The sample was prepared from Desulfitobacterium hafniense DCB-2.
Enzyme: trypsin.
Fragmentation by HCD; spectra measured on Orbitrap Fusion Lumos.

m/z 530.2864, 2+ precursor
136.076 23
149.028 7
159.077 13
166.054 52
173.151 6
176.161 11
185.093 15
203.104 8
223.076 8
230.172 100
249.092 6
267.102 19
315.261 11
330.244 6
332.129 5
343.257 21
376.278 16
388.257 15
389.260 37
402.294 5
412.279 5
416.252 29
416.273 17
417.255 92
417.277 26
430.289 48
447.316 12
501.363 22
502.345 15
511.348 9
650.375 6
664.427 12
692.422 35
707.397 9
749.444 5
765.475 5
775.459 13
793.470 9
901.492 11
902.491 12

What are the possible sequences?
[TMT6plex]-LSVYTTM[Oxidation] [99%]

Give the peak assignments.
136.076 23 imm(Y)
149.028 7 unassigned
159.077 13 unassigned
166.054 52 y1
173.151 6 unassigned
176.161 11 unassigned
185.093 15 unassigned
203.104 8 y2-CH4SO
223.076 8 unassigned
230.172 100 whole tag
249.092 6 y2-H2O
267.102 19 y2
315.261 11 a1
330.244 6 unassigned
332.129 5 unassigned
343.257 21 b1
376.278 16 unassigned
388.257 15 unassigned
389.260 37 unassigned
402.294 5 a2
412.279 5 b2-H2O
416.252 29 unassigned
416.273 17 unassigned
417.255 92 unassigned
417.277 26 unassigned
430.289 48 b2
447.316 12 unassigned
501.363 22 a3
502.345 15 unassigned
511.348 9 b3-H2O
650.375 6 unassigned
664.427 12 a4
692.422 35 b4
707.397 9 unassigned
749.444 5 unassigned
765.475 5 a5
775.459 13 b5-H2O
793.470 9 b5
901.492 11 unassigned
902.491 12 unassigned

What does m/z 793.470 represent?
Identity of m/z 793.470: b5 - the first 5 residues (LSVYT), charge 1+.